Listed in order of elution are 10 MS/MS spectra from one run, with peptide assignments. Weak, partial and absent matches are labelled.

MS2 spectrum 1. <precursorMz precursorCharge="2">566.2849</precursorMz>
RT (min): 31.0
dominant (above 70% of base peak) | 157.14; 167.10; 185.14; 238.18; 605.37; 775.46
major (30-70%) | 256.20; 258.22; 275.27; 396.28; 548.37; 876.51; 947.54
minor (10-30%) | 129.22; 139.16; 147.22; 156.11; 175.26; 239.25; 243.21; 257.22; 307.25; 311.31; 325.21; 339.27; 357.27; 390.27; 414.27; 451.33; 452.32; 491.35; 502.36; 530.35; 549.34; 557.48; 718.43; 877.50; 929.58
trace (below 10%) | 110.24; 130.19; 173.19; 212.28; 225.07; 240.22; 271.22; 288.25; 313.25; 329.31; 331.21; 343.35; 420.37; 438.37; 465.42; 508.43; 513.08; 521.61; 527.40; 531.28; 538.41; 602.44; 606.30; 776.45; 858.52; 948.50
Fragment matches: 147.22 [y1 +K], 275.27 [y2 +Q], 390.27 [y3 +D], 491.35 [y4 +T], 548.37 [y5 +G], 605.37 [y6 +G], 718.43 [y7 +L], 775.46 [y8 +G], 876.51 [y9 +T], 947.54 [y10 +A], 185.14 [b2 +(+26.02)-AS], 256.20 [b3 +A], 357.27 [b4 +T], 414.27 [b5 +G], 527.40 [b6 +L], 258.22 [y2-NH3], 530.35 [y5-H2O], 858.52 [y9-H2O], 929.58 [y10-H2O], 167.10 [b2-H2O], 238.18 [b3-H2O], 339.27 [b4-H2O], 396.28 [b5-H2O], 157.14 [a2], 329.31 [a4], 557.48 [precursor-H2O++], 549.34 [y5 isotope], 606.30 [y6 isotope], 776.45 [y8 isotope], 877.50 [y9 isotope], 948.50 [y10 isotope]
Candidate: (+26.02)-ASATGLGGTDQK
Confidence: 0.90
Matched intensity: 74%
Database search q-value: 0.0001
Order not fixed by the main ion series: A1-S2

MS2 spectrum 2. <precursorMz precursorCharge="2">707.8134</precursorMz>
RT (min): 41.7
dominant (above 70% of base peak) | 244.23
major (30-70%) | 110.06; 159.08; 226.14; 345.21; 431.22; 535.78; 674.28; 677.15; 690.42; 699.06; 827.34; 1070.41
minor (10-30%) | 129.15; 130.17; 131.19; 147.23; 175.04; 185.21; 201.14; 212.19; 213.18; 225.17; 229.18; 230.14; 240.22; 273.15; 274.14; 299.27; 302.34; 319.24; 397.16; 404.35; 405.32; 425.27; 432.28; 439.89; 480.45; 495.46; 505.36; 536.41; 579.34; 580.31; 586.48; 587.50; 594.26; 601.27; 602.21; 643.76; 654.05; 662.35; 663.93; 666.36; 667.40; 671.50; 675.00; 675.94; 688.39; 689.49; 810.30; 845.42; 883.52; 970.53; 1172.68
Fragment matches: 147.23 [y1 +K], 244.23 [y2 +P], 674.28 [y5 +PW(+31.99)D], 845.42 [y7 +GN], 1070.41 [y9 +PQ], 535.78 [y9++], 159.08 [b2 +AS], 230.14 [b3 +A], 345.21 [b4 +D], 129.15 [y1-H2O], 226.14 [y2-H2O], 212.19 [b3-H2O], 131.19 [a2], 699.06 [precursor-H2O++]
Candidate: ASADPQGNPW(+31.99)DPK
Confidence: 0.85
Matched intensity: 33%
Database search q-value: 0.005
Order not fixed by the main ion series: A1-S2, P5-Q6, G7-N8, P9-D11

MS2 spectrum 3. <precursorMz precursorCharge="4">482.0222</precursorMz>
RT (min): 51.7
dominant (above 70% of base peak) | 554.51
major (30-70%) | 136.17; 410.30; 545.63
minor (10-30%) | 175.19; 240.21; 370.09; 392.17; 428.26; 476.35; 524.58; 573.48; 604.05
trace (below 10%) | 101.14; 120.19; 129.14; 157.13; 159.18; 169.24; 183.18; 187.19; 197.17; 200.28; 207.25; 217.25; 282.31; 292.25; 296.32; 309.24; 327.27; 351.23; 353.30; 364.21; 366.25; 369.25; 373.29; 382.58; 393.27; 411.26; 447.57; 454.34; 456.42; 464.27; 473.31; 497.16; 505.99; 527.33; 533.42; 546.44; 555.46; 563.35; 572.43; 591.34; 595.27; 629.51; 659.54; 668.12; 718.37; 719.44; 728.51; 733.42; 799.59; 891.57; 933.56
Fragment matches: 175.19 [y1 +R], 527.33 [y4 +PVR], 392.17 [y6++ +VR], 505.99 [y8++ +VE], 554.51 [y9++ +P], 370.09 [y9+++], 604.05 [y10++ +V], 668.12 [y11++ +Q], 183.18 [b2 +(+26.02)-VG], 240.21 [b3 +G], 327.27 [b4 +S], 428.26 [b5 +T], 591.34 [b6 +Y], 572.43 [b11++], 545.63 [y9-H2O++], 309.24 [b4-H2O], 573.48 [b6-H2O], 136.17 [imm. Y]
Candidate: (+26.02)-VGGSTYQVPVEVRPVRR
Confidence: 0.90
Matched intensity: 56%
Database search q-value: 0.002
Order not fixed by the main ion series: V1-G2, V10-E11, V12-R13, P14-R16

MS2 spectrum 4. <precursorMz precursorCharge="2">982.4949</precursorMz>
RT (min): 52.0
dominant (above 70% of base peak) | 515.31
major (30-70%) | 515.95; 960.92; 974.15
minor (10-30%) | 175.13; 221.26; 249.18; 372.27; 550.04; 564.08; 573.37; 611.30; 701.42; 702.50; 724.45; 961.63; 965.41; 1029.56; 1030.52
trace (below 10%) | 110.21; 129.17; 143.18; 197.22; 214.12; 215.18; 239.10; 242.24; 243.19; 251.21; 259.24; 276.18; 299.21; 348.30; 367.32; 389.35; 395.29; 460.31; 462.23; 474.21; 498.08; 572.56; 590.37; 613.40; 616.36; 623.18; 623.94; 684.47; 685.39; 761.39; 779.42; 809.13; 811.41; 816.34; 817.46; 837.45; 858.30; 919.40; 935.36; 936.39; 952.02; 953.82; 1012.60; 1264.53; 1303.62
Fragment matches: 175.13 [y1 +R], 276.18 [y2 +T], 389.35 [y3 +L], 460.31 [y4 +A], 573.37 [y5 +L], 701.42 [y6 +Q], 816.34 [y7 +D], 1029.56 [y9 +GR], 515.31 [y9++], 809.13 [y14++], 249.18 [b2 +TF], 348.30 [b3 +V], 462.23 [b4 +N], 590.37 [b5 +Q], 935.36 [b8 +ETN(+0.98)], 259.24 [y2-NH3], 372.27 [y3-NH3], 684.47 [y6-NH3], 1012.60 [y9-NH3], 221.26 [a2]
Candidate: TFVNQETN(+0.98)GRDQLALTR
Confidence: 0.99
Matched intensity: 39%
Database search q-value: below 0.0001
Order not fixed by the main ion series: T1-F2, E6-N8, G9-R10

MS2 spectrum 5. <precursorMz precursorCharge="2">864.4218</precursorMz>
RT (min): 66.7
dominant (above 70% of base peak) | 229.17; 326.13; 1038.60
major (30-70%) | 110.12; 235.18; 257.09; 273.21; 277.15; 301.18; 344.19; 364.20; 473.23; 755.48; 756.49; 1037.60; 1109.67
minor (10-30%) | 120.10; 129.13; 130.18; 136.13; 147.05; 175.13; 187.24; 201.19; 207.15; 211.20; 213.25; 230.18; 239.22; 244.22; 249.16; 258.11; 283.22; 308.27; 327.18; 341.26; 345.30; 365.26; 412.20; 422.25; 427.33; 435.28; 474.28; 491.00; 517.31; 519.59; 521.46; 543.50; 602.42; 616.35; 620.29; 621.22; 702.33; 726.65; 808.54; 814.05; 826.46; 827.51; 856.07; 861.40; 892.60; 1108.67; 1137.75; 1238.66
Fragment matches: 147.05 [y1 +K], 422.25 [y3 +FQ], 521.46 [y4 +V], 755.48 [y6 +PH], 826.46 [y7 +A], 1037.60 [y9 +PN], 519.59 [y9++], 1108.67 [y10 +A], 229.17 [b2 +DI], 344.19 [b3 +S(+27.99)], 620.29 [b5 +FE], 129.13 [y1-H2O], 211.20 [b2-H2O], 326.13 [b3-H2O], 473.23 [b4-H2O], 201.19 [a2], 110.12 [imm. H], 120.10 [imm. F], 474.28 [b4-H2O isotope]
Candidate: DIS(+27.99)FEAPNAPHVFQK
Confidence: 0.80
Could also be: (+27.99)-DISFEAPNAPHVFQK 0.10
The peaks do not settle the modification site.

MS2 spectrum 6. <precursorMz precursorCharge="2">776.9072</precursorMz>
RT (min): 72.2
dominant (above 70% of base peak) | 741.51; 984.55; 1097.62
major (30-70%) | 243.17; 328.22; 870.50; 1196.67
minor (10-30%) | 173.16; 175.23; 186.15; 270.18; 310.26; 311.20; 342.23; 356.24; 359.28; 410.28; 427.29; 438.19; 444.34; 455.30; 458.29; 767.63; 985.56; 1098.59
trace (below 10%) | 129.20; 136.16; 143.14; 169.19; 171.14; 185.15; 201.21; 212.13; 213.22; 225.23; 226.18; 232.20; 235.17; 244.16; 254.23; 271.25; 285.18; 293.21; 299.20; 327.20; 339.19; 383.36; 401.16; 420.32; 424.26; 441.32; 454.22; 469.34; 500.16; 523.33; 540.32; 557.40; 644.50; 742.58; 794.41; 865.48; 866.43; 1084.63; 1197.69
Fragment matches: 175.23 [y1 +R], 232.20 [y2 +G], 444.34 [y4 +PD], 557.40 [y5 +I], 1084.63 [y10], 186.15 [b2 +QG], 299.20 [b3 +L], 356.24 [b4 +G], 469.34 [b5 +L], 427.29 [y4-NH3], 540.32 [y5-NH3], 169.19 [b2-NH3], 339.19 [b4-NH3], 865.48 [b9-NH3], 328.22 [a4], 441.32 [a5]
Candidate: QGLGLN(+0.98)GQINIPDGR
Confidence: 0.80

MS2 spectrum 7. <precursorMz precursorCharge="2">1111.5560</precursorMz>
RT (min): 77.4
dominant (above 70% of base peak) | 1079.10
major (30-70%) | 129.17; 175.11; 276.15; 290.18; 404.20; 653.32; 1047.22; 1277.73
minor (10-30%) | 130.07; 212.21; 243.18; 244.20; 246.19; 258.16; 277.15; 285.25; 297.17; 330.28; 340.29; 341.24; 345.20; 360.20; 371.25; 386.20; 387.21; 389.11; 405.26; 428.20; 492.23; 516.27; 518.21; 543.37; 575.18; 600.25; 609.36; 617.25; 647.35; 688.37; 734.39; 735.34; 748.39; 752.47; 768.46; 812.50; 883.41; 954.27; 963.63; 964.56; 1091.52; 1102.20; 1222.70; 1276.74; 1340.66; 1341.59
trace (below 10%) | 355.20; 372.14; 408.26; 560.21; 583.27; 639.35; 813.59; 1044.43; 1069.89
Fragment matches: 175.11 [y1 +R], 516.27 [y4 +PML], 653.32 [y5 +H], 768.46 [y6 +D], 883.41 [y7 +D], 1222.70 [y10 +LLI], 246.19 [b2 +MN], 360.20 [b3 +N], 617.25 [b5 +QE], 1091.52 [y9-H2O], 600.25 [b5-NH3], 1102.20 [precursor-H2O++]
Candidate: MNNQEPATILLIDDHPMLR picked at isotope +1
Confidence: 0.90
Matched intensity: 19%
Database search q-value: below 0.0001
Order not fixed by the main ion series: M1-N2, Q4-E5, P6-I9, P16-L18

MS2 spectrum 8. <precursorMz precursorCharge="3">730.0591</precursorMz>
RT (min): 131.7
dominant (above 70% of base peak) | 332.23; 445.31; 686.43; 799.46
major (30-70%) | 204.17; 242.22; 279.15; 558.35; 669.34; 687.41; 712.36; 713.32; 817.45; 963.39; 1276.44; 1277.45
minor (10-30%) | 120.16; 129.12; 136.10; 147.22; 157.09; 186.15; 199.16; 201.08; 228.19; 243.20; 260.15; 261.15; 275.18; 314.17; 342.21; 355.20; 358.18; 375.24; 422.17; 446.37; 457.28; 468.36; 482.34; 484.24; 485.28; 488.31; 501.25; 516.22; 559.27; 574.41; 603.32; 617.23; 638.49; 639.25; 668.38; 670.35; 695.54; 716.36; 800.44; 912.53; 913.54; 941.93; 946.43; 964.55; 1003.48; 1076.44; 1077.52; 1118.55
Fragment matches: 147.22 [y1 +K], 204.17 [y2 +G], 275.18 [y3 +A], 332.23 [y4 +G], 445.31 [y5 +L], 558.35 [y6 +L], 686.43 [y7 +Q], 799.46 [y8 +I], 912.53 [y9 +L], 941.93 [y18++], 422.17 [b3 +(+42.01)-TYD], 963.39 [b8], 482.34 [b8++], 1076.44 [b9 +L], 574.41 [b10++ +A], 1276.44 [b11 +E], 695.54 [b12++ +L], 129.12 [y1-H2O], 186.15 [y2-H2O], 314.17 [y4-H2O], 817.45 [b6-H2O], 279.15 [a2], 668.38 [y7-H2O or y14-H2O++], 136.10 [imm. Y], 446.37 [y5 isotope], 559.27 [y6 isotope], 687.41 [y7 isotope], 800.44 [y8 isotope], 964.55 [b8 isotope], 1077.52 [b9 isotope]
Candidate: (+42.01)-TYDIYHGALAELIQLLGAGK
Confidence: 0.75

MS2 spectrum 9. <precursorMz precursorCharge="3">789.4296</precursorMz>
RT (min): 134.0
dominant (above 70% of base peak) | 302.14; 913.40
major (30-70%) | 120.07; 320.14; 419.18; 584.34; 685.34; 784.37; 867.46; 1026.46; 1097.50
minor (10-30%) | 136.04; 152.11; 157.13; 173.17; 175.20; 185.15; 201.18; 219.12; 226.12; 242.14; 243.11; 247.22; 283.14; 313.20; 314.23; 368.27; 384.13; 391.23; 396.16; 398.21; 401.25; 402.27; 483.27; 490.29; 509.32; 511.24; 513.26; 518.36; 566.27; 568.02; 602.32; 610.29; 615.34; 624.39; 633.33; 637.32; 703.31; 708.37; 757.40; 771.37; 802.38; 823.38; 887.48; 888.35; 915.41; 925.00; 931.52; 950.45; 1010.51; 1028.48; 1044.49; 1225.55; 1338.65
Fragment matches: -
Candidate: unknown

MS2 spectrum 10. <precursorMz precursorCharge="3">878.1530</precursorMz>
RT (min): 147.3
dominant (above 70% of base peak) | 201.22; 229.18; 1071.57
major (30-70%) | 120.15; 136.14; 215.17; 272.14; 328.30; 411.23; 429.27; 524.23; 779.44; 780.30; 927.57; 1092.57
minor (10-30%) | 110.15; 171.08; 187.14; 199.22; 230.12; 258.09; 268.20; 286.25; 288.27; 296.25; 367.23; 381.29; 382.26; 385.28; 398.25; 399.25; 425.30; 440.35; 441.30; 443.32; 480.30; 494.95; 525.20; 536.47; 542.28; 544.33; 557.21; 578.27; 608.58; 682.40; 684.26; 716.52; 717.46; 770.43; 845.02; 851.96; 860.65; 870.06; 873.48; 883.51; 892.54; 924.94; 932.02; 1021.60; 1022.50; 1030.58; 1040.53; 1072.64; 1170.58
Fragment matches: 272.14 [y2 +PR], 480.30 [y4 +AH], 779.44 [y7 +GIE], 892.54 [y8 +I], 1021.60 [y9 +E], 1092.57 [y10 +A], 860.65 [y16++], 229.18 [b2 +DL], 328.30 [b3 +V], 429.27 [b4 +T], 215.17 [b4++], 542.28 [b5 +L], 770.43 [b14++], 411.23 [b4-H2O], 201.22 [a2], 110.15 [imm. H], 1022.50 [y9 isotope]
Candidate: DLVTLLEQTVVNTLAEIGIEAHPR picked at isotope +1
Confidence: 0.98
Matched intensity: 34%
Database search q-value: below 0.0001
Order not fixed by the main ion series: D1-L2, L6-Q8, T9-L14, G18-E20, A21-H22, P23-R24

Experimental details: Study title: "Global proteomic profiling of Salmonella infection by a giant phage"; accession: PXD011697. The sample: organism: Salmonella enterica serovar Typhimurium; material: cells; medium: M9CA medium with glucose. Enzyme: trypsin. Spectra from Orbitrap Fusion Lumos. Fragment tolerance: 0.5 m/z.